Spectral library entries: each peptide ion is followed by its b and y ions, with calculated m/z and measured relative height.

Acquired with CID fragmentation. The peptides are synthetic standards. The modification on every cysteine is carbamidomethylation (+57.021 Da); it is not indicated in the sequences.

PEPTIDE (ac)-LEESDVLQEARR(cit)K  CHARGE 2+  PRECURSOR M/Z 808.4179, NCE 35
[285.14, 150] [b2],
[304.20, 60] [y2],
[394.72, 30] [y6^2],
[414.19, 330] [b3],
[451.26, 20] [y7^2],
[460.30, 190] [y3],
[501.22, 630] [b4],
[531.34, 290] [y4],
[558.31, 50] [y9^2],
[601.83, 120] [y10^2],
[616.25, 640] [b5],
[656.82, 200] [b11^2],
[660.38, 420] [y5],
[666.35, 320] [y11^2],
[715.31, 1000] [b6],
[730.87, 160] [y12^2],
[735.37, 160] [b12^2],
[788.44, 740] [y6],
[828.40, 280] [b7],
[901.52, 510] [y7],
[956.46, 50] [b8],
[1000.59, 280] [y8],
[1085.50, 250] [b9],
[1115.62, 160] [y9],
[1156.54, 70] [b10],
[1202.65, 120] [y10],
[1312.64, 490] [b11],
[1331.69, 50] [y11],
[1469.72, 140] [b12]

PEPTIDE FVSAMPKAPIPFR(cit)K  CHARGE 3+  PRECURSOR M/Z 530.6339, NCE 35
[226.14, 10] [y3^2],
[247.14, 100] [b2],
[274.66, 80] [y4^2],
[334.18, 10] [b3],
[379.73, 20] [y6^2],
[416.72, 20] [b8^2],
[451.27, 10] [y3],
[465.25, 80] [b9^2],
[521.79, 290] [b10^2],
[548.32, 240] [y4],
[593.34, 40] [y10^2],
[628.86, 40] [y11^2],
[672.38, 1000] [y12^2],
[721.91, 40] [y13^2],
[758.46, 20] [y6],
[829.49, 10] [y7],
[832.44, 20] [b8],
[1042.58, 50] [b10]

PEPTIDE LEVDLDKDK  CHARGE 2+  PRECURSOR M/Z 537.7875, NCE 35
[243.13, 440] [b2],
[253.13, 20] [y4^2],
[262.14, 70] [y2],
[309.68, 20] [y5^2],
[342.20, 50] [b3],
[367.19, 10] [y6^2],
[390.23, 170] [y3],
[407.22, 30] [b7^2],
[416.72, 410] [y7^2],
[457.23, 170] [b4],
[464.73, 40] [b8^2],
[481.25, 190] [y8^2],
[505.26, 200] [y4],
[570.31, 30] [b5],
[618.35, 230] [y5],
[685.34, 170] [b6],
[733.37, 390] [y6],
[813.44, 20] [b7],
[832.44, 1000] [y7],
[928.46, 150] [b8],
[961.48, 80] [y8]

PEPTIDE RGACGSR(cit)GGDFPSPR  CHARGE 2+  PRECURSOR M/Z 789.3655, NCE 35
[272.17, 20] [y2],
[359.20, 90] [y3],
[373.67, 20] [b7^2],
[402.18, 140] [b8^2],
[430.69, 60] [b9^2],
[445.20, 10] [b4],
[456.26, 40] [y4],
[488.21, 100] [b10^2],
[495.24, 10] [y9^2],
[502.22, 100] [b5],
[538.76, 50] [y10^2],
[603.32, 750] [y5],
[647.29, 1000] [y12^2],
[682.80, 30] [y13^2],
[702.31, 100] [b14^2],
[711.31, 40] [y14^2],
[718.35, 20] [y6],
[746.34, 350] [b7],
[775.37, 10] [y7],
[832.39, 70] [y8],
[860.38, 10] [b9],
[975.41, 220] [b10],
[989.48, 10] [y9],
[1076.51, 20] [y10],
[1122.47, 20] [b11],
[1219.53, 10] [b12],
[1403.61, 70] [b14],
[1421.62, 20] [y14]

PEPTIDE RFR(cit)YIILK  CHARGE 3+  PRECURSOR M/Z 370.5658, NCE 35
[130.60, 20] [y2^2],
[147.11, 460] [y1],
[187.14, 190] [y3^2],
[231.13, 620] [b3^2],
[243.69, 430] [y4^2],
[260.20, 830] [y2],
[304.18, 390] [b2],
[312.67, 440] [b4^2],
[325.22, 420] [y5^2],
[373.28, 680] [y3],
[403.76, 60] [y6^2],
[425.75, 210] [b6^2],
[461.26, 520] [b3],
[477.29, 70] [y7^2],
[482.29, 110] [b7^2],
[486.36, 1000] [y4],
[624.33, 610] [b4],
[649.43, 560] [y5],
[737.41, 110] [b5],
[850.49, 50] [b6]

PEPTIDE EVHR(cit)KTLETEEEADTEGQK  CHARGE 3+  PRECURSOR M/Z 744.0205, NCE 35
[231.12, 20] [y4^2],
[275.17, 20] [y2],
[332.19, 250] [y3],
[366.18, 70] [b3],
[374.68, 20] [y7^2],
[461.24, 130] [y4],
[497.77, 50] [b8^2],
[503.72, 50] [y9^2],
[523.26, 50] [b4],
[548.29, 40] [b9^2],
[562.28, 480] [y5],
[568.24, 30] [y10^2],
[612.81, 240] [b10^2],
[618.76, 210] [y11^2],
[677.31, 1000] [y6],
[683.29, 70] [y12^2],
[748.35, 250] [y7],
[777.38, 290] [b13^2],
[790.35, 40] [y14^2],
[834.89, 290] [b14^2],
[854.40, 360] [y15^2],
[865.49, 20] [b7],
[877.39, 790] [y8],
[885.41, 100] [b15^2],
[932.94, 180] [y16^2],
[949.93, 200] [b16^2],
[978.45, 60] [b17^2],
[994.53, 90] [b8],
[1001.47, 160] [y17^2],
[1006.43, 560] [y9],
[1042.47, 300] [b18^2],
[1051.01, 20] [y18^2],
[1095.58, 20] [b9],
[1135.47, 230] [y10],
[1224.62, 10] [b10],
[1236.52, 190] [y11],
[1353.66, 10] [b11],
[1365.57, 70] [y12]

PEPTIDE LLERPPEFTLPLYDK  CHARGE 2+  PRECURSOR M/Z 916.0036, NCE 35
[262.14, 20] [y2],
[425.20, 170] [y3],
[512.32, 140] [b4],
[538.29, 20] [y4],
[542.30, 20] [b9^2],
[598.84, 30] [b10^2],
[635.34, 600] [y5],
[647.36, 50] [b11^2],
[660.35, 10] [y11^2],
[703.91, 10] [b12^2],
[738.40, 140] [y12^2],
[748.42, 80] [y6],
[785.44, 50] [b13^2],
[802.92, 50] [y13^2],
[835.47, 110] [b7],
[842.95, 10] [b14^2],
[849.47, 30] [y7],
[859.46, 30] [y14^2],
[982.54, 40] [b8],
[996.54, 70] [y8],
[1083.58, 120] [b9],
[1125.58, 20] [y9],
[1196.67, 1000] [b10],
[1222.64, 20] [y10],
[1293.72, 20] [b11],
[1319.69, 190] [y11],
[1406.80, 230] [b12],
[1569.87, 110] [b13],
[1684.89, 110] [b14]

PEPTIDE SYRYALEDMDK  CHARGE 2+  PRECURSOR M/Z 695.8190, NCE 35
[262.14, 120] [y2],
[393.18, 340] [y3],
[407.20, 70] [b3],
[499.73, 20] [b8^2],
[508.21, 260] [y4],
[570.27, 60] [b4],
[637.25, 110] [y5],
[641.30, 110] [b5],
[652.30, 20] [y10^2],
[750.33, 80] [y6],
[754.39, 210] [b6],
[821.37, 60] [y7],
[883.43, 440] [b7],
[984.43, 140] [y8],
[998.46, 1000] [b8],
[1129.50, 290] [b9],
[1140.54, 10] [y9],
[1244.53, 550] [b10]

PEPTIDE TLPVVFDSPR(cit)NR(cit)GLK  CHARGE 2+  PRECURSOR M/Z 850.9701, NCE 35
[317.22, 30] [y3],
[411.26, 30] [b4],
[474.30, 20] [y4],
[510.33, 60] [b5],
[557.30, 20] [b10^2],
[588.35, 50] [y5],
[645.84, 30] [y11^2],
[657.40, 40] [b6],
[721.38, 10] [b13^2],
[743.90, 1000] [y13^2],
[745.43, 30] [y6],
[772.42, 80] [b7],
[777.92, 20] [b14^2],
[800.45, 20] [y14^2],
[842.48, 170] [y7],
[859.46, 20] [b8],
[929.52, 180] [y8],
[1044.54, 120] [y9],
[1113.59, 10] [b10],
[1191.61, 200] [y10],
[1227.64, 10] [b11],
[1290.68, 80] [y11],
[1384.72, 30] [b12],
[1554.83, 30] [b14]

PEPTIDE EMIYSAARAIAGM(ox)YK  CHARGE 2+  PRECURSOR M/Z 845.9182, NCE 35
[261.09, 60] [b2],
[310.18, 130] [y2],
[374.17, 90] [b3],
[457.21, 50] [y3],
[461.73, 20] [b8^2],
[497.24, 50] [b9^2],
[498.77, 20] [y9^2],
[514.23, 370] [y4],
[534.29, 20] [y10^2],
[537.24, 40] [b4],
[553.79, 10] [b10^2],
[577.80, 40] [y11^2],
[585.27, 650] [y5],
[589.31, 20] [b11^2],
[617.82, 30] [b12^2],
[659.33, 300] [y12^2],
[691.33, 20] [b13^2],
[695.31, 60] [b6],
[698.35, 80] [y6],
[715.88, 220] [y13^2],
[766.34, 50] [b7],
[769.39, 150] [y7],
[772.87, 90] [b14^2],
[781.40, 400] [y14^2],
[922.45, 160] [b8],
[925.49, 100] [y8],
[993.48, 180] [b9],
[996.53, 160] [y9],
[1067.57, 100] [y10],
[1106.57, 1000] [b10],
[1154.60, 260] [y11],
[1177.60, 660] [b11],
[1234.62, 140] [b12],
[1317.66, 480] [y12],
[1381.66, 220] [b13],
[1430.75, 370] [y13],
[1544.72, 150] [b14]